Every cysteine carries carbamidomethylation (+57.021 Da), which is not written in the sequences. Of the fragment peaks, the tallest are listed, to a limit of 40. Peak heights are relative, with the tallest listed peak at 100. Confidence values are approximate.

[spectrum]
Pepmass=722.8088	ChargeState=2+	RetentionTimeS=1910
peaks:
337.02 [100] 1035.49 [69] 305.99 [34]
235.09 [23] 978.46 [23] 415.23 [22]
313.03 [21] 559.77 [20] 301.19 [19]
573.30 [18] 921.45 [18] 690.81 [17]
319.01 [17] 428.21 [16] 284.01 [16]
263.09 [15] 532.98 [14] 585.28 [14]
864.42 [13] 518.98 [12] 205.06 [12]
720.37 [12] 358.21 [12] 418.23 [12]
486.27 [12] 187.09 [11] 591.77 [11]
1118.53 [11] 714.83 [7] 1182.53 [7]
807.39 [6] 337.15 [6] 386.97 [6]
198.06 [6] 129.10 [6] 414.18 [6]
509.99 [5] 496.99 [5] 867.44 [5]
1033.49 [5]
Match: MMM(ox)GGGGSFSAGGPGK, probability 99%
Error: +5.9 ppm | Intensity explained: 52% | Bonds covered: 12 of 15 | Stretches of unproven order: P14-K16
Assignments: 301.19 [y3] | 358.21 [y4] | 415.23 [y5] | 486.27 [y6] | 573.30 [y7] | 720.37 [y8] | 807.39 [y9] | 864.42 [y10] | 921.45 [y11] | 978.46 [y12] | 1035.49 [y13] | 1182.53 [y14] | 591.77 [y14(2+)] | 263.09 [b2] | 129.10 [y1-18] | 1118.53 [y14-64] | 559.77 [y14-64(2+)] | 235.09 [a2] | 690.81 [p-64(2+)] | 205.06 [M(ox)G internal]

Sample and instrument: Species sampled: Homo sapiens. Method used for fragmentation: HCD.